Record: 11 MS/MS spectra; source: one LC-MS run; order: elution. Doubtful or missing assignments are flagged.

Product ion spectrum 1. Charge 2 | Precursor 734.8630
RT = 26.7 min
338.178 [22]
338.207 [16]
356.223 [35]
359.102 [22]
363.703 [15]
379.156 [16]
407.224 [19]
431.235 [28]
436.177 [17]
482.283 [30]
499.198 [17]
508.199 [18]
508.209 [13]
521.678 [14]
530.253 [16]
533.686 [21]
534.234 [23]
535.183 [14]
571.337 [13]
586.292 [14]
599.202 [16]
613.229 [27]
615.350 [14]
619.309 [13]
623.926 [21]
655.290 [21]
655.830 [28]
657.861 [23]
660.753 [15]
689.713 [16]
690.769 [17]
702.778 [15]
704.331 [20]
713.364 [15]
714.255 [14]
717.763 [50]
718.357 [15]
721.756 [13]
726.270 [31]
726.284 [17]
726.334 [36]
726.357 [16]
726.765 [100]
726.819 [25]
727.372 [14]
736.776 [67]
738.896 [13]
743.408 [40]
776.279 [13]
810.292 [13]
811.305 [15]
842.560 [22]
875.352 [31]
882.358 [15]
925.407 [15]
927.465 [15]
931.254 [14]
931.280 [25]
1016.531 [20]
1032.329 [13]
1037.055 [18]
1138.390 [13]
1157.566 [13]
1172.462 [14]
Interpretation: ASPT(-h2o)NC(cam)IQAIAANR - doubtful, 35%; anything else - leaning, 65%
Fragment annotation: 743.408 = y7+, 726.334 = b7+, 431.235 = y4+, 655.830 = y12++, 613.229 = b6+, 1016.531 = y9+, 436.177 = b5-NH3+, 726.357 = parent-NH3++, 925.407 = b9+, 363.703 = y7-NH3++, 615.350 = y6+

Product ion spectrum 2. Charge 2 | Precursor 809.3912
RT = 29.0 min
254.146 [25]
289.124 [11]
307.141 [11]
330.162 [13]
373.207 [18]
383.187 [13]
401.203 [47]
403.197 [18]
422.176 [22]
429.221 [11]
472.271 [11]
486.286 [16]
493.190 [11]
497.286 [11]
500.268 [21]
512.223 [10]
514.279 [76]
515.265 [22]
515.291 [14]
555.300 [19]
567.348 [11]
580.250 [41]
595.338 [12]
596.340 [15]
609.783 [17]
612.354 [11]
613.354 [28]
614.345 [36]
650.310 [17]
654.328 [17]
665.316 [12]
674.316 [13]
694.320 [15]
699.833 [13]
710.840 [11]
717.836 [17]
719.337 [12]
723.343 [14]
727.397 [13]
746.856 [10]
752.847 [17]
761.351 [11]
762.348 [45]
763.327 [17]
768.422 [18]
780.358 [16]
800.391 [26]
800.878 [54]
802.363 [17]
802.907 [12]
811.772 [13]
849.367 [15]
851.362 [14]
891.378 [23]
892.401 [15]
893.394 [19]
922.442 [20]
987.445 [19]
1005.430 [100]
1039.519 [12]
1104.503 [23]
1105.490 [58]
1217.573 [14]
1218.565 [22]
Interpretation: IASELVNET(-h2o)VSAC(cam)SR - leaning, 75%; IASELVNE(-h2o)TVSAC(cam)SR - doubtful, 15%
Fragment annotation, assuming the first: 1005.430 = y9+, 514.279 = b5+, 800.878 = parent-NH3++, 401.203 = b4+, 762.348 = y7+, 580.250 = y5+, 613.354 = b6+, 800.391 = parent-H2O++, 254.146 = b3-H2O+, 891.378 = y8+, 1104.503 = y10+, 422.176 = y3+, 922.442 = b9-NH3+, 987.445 = y9-H2O+, 373.207 = a4+, 752.847 = y14++, 486.286 = a5+, 1217.573 = y11+, 383.187 = b4-H2O+, 727.397 = b7+, 330.162 = SEL internal, 595.338 = b6-H2O+, 665.316 = y12-NH3++

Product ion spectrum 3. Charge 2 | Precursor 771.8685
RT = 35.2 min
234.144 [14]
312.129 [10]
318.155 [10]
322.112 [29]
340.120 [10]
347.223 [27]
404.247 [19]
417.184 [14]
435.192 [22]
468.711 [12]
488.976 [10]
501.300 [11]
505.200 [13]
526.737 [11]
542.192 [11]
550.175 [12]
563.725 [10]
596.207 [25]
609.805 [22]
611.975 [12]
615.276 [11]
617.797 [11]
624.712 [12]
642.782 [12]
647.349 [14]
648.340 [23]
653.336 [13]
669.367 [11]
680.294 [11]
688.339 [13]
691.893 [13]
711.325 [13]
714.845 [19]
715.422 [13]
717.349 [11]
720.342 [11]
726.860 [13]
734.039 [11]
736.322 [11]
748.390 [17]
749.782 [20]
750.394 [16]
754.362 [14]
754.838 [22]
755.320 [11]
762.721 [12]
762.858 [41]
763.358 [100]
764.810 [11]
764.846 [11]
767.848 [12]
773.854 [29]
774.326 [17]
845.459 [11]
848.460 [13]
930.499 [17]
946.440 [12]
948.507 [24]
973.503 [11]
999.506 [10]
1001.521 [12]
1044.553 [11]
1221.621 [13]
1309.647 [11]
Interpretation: DHS(-h2o)LC(cam)TVTGWGLSK - tentative, 45%; D(-h2o)HSLC(cam)TVTGWGLSK - tentative, 40%; anything else - doubtful, 15%
Fragment annotation, assuming the first: 763.358 = parent-NH3++, 762.858 = parent-H2O++, 322.112 = b3+, 347.223 = y3+, 948.507 = y9+, 435.192 = b4+, 404.247 = y4+, 930.499 = y9-H2O+, 748.390 = y7+, 647.349 = y6+, 234.144 = y2+, 417.184 = b4-H2O+, 1221.621 = y11+

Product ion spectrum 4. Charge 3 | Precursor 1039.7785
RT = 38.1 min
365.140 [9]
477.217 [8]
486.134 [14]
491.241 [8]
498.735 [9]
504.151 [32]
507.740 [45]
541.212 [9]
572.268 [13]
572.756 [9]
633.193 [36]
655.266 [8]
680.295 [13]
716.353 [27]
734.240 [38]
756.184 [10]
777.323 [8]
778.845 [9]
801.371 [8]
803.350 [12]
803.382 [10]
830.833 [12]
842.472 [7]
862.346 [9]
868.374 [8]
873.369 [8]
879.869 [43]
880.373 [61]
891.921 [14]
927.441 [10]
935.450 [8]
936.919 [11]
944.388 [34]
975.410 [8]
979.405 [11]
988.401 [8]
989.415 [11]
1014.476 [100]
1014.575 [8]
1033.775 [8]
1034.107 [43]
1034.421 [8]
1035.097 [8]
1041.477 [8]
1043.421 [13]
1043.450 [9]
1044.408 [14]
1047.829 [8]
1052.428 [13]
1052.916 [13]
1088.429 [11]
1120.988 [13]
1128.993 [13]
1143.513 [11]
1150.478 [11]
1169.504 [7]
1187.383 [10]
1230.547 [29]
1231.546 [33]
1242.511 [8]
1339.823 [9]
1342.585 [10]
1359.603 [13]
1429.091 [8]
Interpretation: C(pyrocam)C(cam)SLETKPEC(cam)SPLNVESEPNSPQTQDK - leaning, 70%; anything else - doubtful, 30%
Fragment annotation: 1014.476 = y9+, 880.373 = b15++ isotope, 507.740 = y9++, 879.869 = b15++, 1034.107 = parent-NH3+++, 734.240 = b6+, 633.193 = b5+, 944.388 = b16++, 1231.546 = y11+ isotope, 504.151 = b4+, 1230.547 = y11+, 716.353 = y6+, 891.921 = y16++, 1043.421 = b18-H2O++, 1052.428 = b18++, 1359.603 = y12+, 680.295 = y12++, 572.268 = y10++, 1088.429 = b9+, 979.405 = b17-NH3++, 1143.513 = y10+, 803.382 = y7+, 1342.585 = y12-NH3+, 498.735 = y9-H2O++, 862.346 = b7+, 491.241 = y4+, 935.450 = y17++, 1033.775 = parent-H2O+++

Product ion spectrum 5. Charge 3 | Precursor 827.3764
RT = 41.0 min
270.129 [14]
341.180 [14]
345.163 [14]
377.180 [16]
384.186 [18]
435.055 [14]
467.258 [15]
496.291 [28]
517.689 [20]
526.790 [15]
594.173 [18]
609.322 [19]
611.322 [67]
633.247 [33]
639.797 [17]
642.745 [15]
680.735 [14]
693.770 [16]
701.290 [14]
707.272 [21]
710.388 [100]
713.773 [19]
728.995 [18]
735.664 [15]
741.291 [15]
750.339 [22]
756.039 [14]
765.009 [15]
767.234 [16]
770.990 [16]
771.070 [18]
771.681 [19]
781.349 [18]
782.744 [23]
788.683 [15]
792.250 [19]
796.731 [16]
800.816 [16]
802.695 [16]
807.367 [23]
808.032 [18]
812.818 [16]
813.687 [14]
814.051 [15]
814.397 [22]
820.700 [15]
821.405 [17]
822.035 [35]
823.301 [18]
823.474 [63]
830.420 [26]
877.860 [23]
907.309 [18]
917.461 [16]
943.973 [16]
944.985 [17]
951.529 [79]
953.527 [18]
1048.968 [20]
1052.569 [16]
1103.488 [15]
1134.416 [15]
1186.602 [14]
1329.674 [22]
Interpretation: NVASQUGKTDVNYTQLVDLHAR - fairly confident, 90%
Modifications: none | Stretches of unproven order: N1-V11, L19-R22
Fragment annotation: 710.388 = y6+, 951.529 = y8+, 611.322 = y5+, 823.474 = y7+, 633.247 = b12++, 496.291 = y4+, 1329.674 = y11+, 814.397 = y14-NH3++, 517.689 = b10-H2O++, 377.180 = VNY internal, 1052.569 = y9+, 1134.416 = b11-NH3+, 526.790 = y9++, 467.258 = y8-H2O++

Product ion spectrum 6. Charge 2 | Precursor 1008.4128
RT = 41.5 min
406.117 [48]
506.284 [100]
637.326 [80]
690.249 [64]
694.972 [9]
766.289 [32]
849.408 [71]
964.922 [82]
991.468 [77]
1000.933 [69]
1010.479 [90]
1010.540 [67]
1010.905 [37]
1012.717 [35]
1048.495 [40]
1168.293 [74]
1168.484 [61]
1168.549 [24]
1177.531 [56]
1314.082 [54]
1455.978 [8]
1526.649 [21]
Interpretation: DSTWSMMEFEHEPHPR - fairly confident, 90%
Modifications: none | Stretches of unproven order: D1-W4, S5-M7, F9-E12, P13-R16
Fragment annotation: 506.284 = y4+, 690.249 = b6-H2O+, 1177.531 = y9+, 1048.495 = y8+, 1526.649 = y12+

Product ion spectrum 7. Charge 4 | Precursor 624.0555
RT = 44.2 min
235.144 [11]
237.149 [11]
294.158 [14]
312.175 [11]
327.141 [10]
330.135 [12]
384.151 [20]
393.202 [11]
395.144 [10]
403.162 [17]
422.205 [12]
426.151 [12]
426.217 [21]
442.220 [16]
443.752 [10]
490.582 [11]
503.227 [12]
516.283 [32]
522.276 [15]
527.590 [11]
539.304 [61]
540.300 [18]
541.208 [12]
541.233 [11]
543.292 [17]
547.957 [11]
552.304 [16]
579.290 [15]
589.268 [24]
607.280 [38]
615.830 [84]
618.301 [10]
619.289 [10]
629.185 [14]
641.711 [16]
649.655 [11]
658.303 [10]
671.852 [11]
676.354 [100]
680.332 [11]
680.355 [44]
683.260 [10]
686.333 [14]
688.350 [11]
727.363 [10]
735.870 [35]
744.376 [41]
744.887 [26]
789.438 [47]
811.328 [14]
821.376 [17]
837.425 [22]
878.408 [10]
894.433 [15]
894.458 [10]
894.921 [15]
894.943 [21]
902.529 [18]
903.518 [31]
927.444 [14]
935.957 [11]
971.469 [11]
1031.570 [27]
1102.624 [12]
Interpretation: YVGTWVN(deam)GQQEGAAELIHLNHR - fairly confident, 90%
Modifications: deamidation on N7 | Stretches of unproven order: Y1-W5, G12-A13, H21-R22
Fragment annotation: 676.354 = y5+, 615.830 = y11++, 539.304 = y4+, 789.438 = y6+, 680.355 = y12++, 744.376 = y13++, 607.280 = b5+, 735.870 = y13-NH3++, 516.283 = y8++, 1031.570 = y8+, 589.268 = b5-H2O+, 426.217 = y3+, 894.943 = y16++ isotope, 902.529 = y7+, 543.292 = y9-NH3++, 821.376 = b7+, 522.276 = y4-NH3+, 579.290 = a5+, 894.433 = y16++, 1102.624 = y9+, 688.350 = b6-H2O+, 671.852 = y12-NH3++, 312.175 = y2+, 235.144 = a2+, 878.408 = b8+

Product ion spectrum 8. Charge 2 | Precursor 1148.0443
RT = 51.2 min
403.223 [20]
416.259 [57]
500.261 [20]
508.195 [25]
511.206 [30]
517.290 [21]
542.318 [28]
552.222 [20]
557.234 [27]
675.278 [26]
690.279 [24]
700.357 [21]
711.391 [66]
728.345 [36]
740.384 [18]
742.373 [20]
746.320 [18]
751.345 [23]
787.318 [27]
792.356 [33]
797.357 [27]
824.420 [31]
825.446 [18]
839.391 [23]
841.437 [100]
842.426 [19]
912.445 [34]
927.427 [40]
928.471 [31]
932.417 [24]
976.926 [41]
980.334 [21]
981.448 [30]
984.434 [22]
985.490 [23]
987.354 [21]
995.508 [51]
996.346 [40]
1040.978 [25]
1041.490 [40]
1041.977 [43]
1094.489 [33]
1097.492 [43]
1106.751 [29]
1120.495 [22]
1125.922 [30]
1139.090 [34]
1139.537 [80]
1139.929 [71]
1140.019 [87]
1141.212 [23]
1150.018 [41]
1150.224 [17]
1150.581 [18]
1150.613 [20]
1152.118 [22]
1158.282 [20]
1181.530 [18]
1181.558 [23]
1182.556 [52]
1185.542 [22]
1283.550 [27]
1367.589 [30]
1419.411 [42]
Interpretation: TIIDGNQVSGEDAGNNFFLQR - fairly confident, 85%; anything else - doubtful, 15%
Modifications: none | Stretches of unproven order: T1-I2, D4-G5, N6-Q7, D12-A13, G14-F18, L19-R21
Fragment annotation: 841.437 = b8+, 1139.537 = parent-NH3++, 416.259 = y3+, 995.508 = y8+, 1097.492 = b11-NH3+, 824.420 = b8-NH3+, 928.471 = b9+, 1283.550 = b13-NH3+, 1040.978 = y19++, 985.490 = b10+, 1181.558 = y10+, 984.434 = y18++, 742.373 = b7+, 500.261 = b5+

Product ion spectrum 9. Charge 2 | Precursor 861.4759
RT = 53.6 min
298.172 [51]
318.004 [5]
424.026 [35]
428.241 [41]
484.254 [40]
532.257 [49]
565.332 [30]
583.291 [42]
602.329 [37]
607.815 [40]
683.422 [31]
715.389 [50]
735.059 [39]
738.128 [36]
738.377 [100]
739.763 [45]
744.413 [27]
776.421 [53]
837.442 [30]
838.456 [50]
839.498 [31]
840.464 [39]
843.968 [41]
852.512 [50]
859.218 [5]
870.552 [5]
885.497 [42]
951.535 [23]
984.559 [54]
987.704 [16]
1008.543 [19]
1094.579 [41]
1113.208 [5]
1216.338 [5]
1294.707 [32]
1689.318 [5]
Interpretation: LGSGLSLSGIVHPELSR - doubtful, 30%; LGSGLSLSGLVHPELSR - doubtful, 30%; IGSGLSLSGIVHPELSR - doubtful, 30%
Fragment annotation, assuming the first: 738.377 = y6+, 984.559 = b11+, 776.421 = y15++, 715.389 = b8+, 885.497 = b10+, 428.241 = b5+, 1094.579 = y10+, 1294.707 = y12+, 837.442 = y7+

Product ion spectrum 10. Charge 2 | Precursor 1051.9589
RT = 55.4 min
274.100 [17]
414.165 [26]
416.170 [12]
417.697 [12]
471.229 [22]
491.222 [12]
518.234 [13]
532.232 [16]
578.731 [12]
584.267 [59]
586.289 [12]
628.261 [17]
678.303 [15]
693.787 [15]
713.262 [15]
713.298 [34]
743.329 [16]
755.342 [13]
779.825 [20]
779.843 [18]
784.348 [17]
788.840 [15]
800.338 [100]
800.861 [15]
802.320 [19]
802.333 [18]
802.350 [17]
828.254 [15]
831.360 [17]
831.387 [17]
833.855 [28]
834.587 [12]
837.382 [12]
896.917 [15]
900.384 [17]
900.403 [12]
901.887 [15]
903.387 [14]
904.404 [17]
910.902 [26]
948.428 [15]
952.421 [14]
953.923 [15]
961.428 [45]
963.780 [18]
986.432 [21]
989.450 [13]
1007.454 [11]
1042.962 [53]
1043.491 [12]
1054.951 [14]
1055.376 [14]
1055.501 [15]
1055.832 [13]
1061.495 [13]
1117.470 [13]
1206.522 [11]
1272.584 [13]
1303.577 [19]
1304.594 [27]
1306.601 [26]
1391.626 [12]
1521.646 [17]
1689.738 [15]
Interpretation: GQERPDDFTASVSEGIMTY - tentative, 60%; anything else - tentative, 40%
Fragment annotation: 800.338 = y7+, 584.267 = y5+, 1042.962 = parent-H2O++, 961.428 = b18++, 713.298 = y6+, 910.902 = b17++, 414.165 = y3+, 471.229 = b4+, 986.432 = y9+, 1303.577 = b12+, 779.843 = b15-H2O++, 274.100 = SEG internal, 788.840 = b15++, 901.887 = b17-H2O++, 1689.738 = b16+, 952.421 = b18-H2O++, 1117.470 = b10+

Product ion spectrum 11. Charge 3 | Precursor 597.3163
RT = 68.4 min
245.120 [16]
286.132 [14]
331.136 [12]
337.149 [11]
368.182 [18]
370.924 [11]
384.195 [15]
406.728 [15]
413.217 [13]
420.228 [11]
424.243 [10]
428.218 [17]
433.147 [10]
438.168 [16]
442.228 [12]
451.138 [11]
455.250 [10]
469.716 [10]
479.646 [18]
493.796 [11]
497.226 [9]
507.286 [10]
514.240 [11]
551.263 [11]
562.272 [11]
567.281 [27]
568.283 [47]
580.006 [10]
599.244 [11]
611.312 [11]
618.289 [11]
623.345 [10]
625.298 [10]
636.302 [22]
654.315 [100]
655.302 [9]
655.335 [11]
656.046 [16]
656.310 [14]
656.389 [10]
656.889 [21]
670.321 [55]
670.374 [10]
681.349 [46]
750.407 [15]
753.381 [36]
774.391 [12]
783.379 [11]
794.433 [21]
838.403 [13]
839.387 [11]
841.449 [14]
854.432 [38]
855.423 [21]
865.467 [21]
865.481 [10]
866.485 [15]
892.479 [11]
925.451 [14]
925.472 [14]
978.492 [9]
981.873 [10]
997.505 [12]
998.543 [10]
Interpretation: AGPAAAELLAATVSTGFSR - fairly confident, 90%
Modifications: none | Stretches of unproven order: A1-L8, T15-R19
Fragment annotation: 654.315 = y6+, 681.349 = b8+, 854.432 = y8+, 753.381 = y7+, 567.281 = y5+, 636.302 = y6-H2O+, 794.433 = b9+, 245.120 = y2-NH3+, 925.472 = y9+, 774.391 = y16-NH3++, 865.481 = b10+, 978.492 = y10-H2O+

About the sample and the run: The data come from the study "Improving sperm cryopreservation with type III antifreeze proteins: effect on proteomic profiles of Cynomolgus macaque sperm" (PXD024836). Experimental condition: organism: Macaca fascicularis; material: sperm. The enzyme used for digestion was trypsin. The instrument used was timsTOF Pro.